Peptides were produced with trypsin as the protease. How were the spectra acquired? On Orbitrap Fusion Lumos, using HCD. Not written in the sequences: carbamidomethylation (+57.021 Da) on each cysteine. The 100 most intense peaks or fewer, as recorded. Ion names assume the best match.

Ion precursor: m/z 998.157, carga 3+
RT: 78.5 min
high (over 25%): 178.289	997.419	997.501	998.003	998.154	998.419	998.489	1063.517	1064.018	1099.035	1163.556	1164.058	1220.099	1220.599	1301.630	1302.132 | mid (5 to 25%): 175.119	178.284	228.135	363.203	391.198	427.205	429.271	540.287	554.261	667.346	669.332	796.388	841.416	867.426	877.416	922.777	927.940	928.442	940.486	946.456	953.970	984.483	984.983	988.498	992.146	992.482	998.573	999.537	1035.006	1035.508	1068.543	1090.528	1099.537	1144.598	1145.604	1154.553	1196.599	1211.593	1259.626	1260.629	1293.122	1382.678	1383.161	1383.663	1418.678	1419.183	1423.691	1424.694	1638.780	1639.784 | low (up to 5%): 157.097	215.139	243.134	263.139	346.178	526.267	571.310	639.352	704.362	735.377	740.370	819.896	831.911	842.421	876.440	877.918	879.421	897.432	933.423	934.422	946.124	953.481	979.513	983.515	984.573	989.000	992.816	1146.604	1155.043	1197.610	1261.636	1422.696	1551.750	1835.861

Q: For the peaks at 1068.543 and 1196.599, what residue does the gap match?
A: The two peaks differ by 128.056; this matches glutamine (Q), residue mass 128.059.

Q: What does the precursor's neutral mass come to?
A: M = (m/z − 1.00728) × 3 = 2991.449 Da.

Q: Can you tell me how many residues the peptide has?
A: 26 residues long.

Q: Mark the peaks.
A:
ion	m/z
b2	157.097
y1	175.119
int(TL)	215.139
b3	228.135
int(IE)	243.134
a4	363.203
b4	391.198
y3	427.205
y9-17^2+	526.267
y4	540.287
b5	554.261
a6	639.352
b6	667.346
y5	669.332
y6	740.370
b7	796.388
y7	841.416
y7 isotope	842.421
b8	867.426
y14^2+	877.416
y14^2+ isotope	877.918
y15^2+	927.940
y15^2+ isotope	928.442
y8	940.486
y24^3+	946.124
y24^3+ isotope	946.456
y16^2+	984.483
y16^2+ isotope	984.983
precursor-18^3+	992.146
precursor-18^3+ isotope	992.482
precursor-18^3+ 2nd isotope	992.816
precursor^3+	998.154
precursor^3+ isotope	998.489
y17^2+	1035.006
y17^2+ isotope	1035.508
y18^2+	1063.517
y18^2+ isotope	1064.018
y9	1068.543
y19-17^2+	1090.528
y19^2+	1099.035
y19^2+ isotope	1099.537
y20-18^2+	1154.553
y20^2+	1163.556
y20^2+ isotope	1164.058
y10	1196.599
y10 isotope	1197.610
y21-17^2+	1211.593
y21^2+	1220.099
y21^2+ isotope	1220.599
y22-17^2+	1293.122
y22^2+	1301.630
y22^2+ isotope	1302.132
y11	1382.678
y23^2+	1383.161
y23^2+ isotope	1383.663
y24^2+	1418.678
y24^2+ isotope	1419.183
y13	1639.784

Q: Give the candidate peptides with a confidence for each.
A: GVAYYIEAGTLTNEQWQQVTAELHDR [confident]